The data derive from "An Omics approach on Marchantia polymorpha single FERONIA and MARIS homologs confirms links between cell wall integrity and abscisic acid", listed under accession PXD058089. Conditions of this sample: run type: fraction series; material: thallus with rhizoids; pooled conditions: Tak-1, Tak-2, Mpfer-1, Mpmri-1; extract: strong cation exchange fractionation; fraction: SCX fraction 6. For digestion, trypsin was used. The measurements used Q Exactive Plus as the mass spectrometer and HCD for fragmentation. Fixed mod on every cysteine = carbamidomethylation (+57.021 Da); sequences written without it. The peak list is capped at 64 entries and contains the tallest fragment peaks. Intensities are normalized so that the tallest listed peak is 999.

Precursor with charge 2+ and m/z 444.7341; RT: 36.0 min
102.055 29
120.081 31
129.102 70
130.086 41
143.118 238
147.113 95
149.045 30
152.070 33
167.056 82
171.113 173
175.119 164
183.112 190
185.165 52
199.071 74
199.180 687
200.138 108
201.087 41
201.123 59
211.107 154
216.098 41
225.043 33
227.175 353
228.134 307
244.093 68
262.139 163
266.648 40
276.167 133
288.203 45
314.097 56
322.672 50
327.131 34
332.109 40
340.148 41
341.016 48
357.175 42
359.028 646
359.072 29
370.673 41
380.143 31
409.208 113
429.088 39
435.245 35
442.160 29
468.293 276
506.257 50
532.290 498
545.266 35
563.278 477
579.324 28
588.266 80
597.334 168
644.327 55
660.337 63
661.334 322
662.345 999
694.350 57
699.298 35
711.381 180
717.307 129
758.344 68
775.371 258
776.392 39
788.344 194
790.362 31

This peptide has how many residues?
A total of 7 residues.

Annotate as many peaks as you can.
y1	175.119
y2	288.203
y4	532.290
y4 2+	266.648
y5	661.334
y6	775.371
b2	228.134
b3	357.175
y4-CH4SO	468.293
y5-CH4SO	597.334
y6-CH4SO	711.381
y6-NH3	758.344
b2-NH3	211.107
b3-NH3	340.148
a2	200.138
imm E	102.055

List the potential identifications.
LNEPM[Oxidation]IR
Est. probability: 99%

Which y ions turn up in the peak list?
y1, y2, y4, y5 and y6.